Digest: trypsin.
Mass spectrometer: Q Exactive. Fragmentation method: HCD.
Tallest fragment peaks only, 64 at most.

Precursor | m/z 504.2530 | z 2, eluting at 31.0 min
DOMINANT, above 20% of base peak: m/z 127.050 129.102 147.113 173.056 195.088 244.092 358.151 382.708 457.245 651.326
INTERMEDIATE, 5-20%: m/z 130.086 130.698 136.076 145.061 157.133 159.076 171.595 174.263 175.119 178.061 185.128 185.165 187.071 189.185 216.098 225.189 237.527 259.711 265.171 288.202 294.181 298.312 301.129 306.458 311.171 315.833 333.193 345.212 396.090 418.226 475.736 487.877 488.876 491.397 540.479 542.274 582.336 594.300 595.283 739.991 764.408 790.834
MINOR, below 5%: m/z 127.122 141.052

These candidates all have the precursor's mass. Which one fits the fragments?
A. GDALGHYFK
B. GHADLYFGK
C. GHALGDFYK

GDALGHYFK, listed as A. b and y ions with a match: 11 for A, 3 for B and 4 for C.

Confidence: high
Explained peaks: 651.326: y5; 358.151: internal-GHY; 244.092: b3; 129.102: y1-H2O; 173.056: b2; 195.088: internal-GH; 147.113: y1; 457.245: y3; 382.708: y6++; 157.133: internal-AL-CO; 764.408: y6; 418.226: y7++; 294.181: y2; 130.086: y1-NH3; 216.098: a3; 145.061: a2; 136.076: Imm-Y; 301.129: internal-HY; 594.300: y4; 187.071: internal-DA; 475.736: y8++; 185.128: internal-AL; 159.076: internal-DA-CO